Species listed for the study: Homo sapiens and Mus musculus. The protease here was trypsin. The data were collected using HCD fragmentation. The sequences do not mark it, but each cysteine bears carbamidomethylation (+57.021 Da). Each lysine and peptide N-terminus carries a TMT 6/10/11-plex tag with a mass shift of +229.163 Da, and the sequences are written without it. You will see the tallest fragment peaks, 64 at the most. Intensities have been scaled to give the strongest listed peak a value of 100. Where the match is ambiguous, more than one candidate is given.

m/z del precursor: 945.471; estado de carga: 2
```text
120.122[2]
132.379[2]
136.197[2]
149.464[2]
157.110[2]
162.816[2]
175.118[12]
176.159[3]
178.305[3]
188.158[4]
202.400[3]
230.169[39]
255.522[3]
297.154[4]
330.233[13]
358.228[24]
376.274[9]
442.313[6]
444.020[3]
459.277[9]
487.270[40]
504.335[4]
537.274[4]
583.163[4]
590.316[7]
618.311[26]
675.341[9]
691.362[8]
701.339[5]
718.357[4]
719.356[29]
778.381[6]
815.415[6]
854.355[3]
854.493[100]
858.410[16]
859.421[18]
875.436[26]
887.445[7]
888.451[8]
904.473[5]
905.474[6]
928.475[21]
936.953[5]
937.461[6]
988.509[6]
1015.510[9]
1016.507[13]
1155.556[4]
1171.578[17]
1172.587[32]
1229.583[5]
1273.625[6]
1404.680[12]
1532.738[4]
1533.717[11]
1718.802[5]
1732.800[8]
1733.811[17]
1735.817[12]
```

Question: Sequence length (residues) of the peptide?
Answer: A total of 15 residues.

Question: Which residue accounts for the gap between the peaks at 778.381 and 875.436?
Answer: The residue mass of proline (P) is 97.053, which matches the gap of 97.055.

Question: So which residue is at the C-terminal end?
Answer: Arginine (R).

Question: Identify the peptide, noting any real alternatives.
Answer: QEMTPAQPPGSSFQR
Estimated probability: 99%

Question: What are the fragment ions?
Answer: 157.110 [y1-H2O] | 175.118 [y1] | 230.169 [cleaved tag] | 297.154 [internal PAQ] | 330.233 [a1] | 358.228 [b1] | 459.277 [a2] | 487.270 [b2] | 537.274 [y4] | 590.316 [a3] | 618.311 [b3] | 691.362 [a4] | 701.339 [b4-H2O] | 719.356 [b4] | 778.381 [y7] | 858.410 [y8-NH3] | 859.421 [y8-NH3 isotope] | 875.436 [y8] | 887.445 [b6] | 888.451 [b6 isotope] | 936.953 [precursor-NH3^2+] | 937.461 [precursor-NH3^2+ isotope] | 1015.510 [b7] | 1171.578 [y11]

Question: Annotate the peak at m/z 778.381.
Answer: m/z 778.381: y7, the last 7 residues (PGSSFQR), charge 1+.